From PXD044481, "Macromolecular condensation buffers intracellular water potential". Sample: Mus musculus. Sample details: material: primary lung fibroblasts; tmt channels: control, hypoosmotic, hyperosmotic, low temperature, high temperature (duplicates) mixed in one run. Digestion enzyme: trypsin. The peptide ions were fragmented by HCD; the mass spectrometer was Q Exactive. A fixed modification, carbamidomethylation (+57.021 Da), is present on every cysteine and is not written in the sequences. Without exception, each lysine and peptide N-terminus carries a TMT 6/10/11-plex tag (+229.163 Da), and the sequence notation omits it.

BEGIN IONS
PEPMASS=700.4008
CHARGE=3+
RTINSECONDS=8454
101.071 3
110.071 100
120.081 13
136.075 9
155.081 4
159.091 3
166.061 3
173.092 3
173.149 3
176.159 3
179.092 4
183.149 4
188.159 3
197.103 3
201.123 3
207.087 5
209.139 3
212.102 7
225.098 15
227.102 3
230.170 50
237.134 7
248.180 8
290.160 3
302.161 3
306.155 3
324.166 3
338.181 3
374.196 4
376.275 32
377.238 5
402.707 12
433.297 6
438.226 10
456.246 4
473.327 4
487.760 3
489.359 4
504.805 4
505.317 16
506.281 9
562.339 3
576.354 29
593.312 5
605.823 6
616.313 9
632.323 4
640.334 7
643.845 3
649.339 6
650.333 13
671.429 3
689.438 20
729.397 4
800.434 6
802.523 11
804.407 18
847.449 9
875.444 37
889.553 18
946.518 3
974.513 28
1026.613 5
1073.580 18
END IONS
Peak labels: {"y1 +K": 376.275, "y2 +E": 505.317, "y3 +A": 576.354, "y4 +L": 689.438, "y5 +L": 802.523, "y6 +S": 889.553, "y7 +H": 1026.613, "b1 +F": 377.238, "b2 +E": 506.281, "b3 +S": 593.312, "b4 +G": 650.333, "b6 +PG": 804.407, "b7 +A": 875.444, "b8 +V": 974.513, "b9 +V": 1073.580, "b10^2 +H": 605.823, "b11^2 +S": 649.339, "y4-18": 671.429, "y7-18^2": 504.805, "b4-18": 632.323, "b11-18^2": 640.334, "a7": 847.449, "a8": 946.518, "int. GP": 155.081, "int. HS-28": 197.103, "int. SL": 201.123, "int. HS-18": 207.087, "int. VH-28": 209.139, "int. GPG": 212.102, "int. HS": 225.098, "int. VH": 237.134, "int. VHS-18": 306.155, "int. VHS": 324.166, "int. HSL": 338.181, "imm. H": 110.071, "imm. F": 120.081, "whole tag": 230.170}
Match: FESGPGAVVHSLLAEK - 99%
Elemental formula: C90[13C]8H157N21[15N]2O27
Precursor error: -1.1 ppm
Bond coverage: 14 of 15
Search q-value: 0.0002
From protein: Bridge-like lipid transfer protein family member 3B (Bltp3b, A2RSJ4)
Organism: Mus musculus
Observed mass: 2098.181 Da
Order taken from the database: P5-G6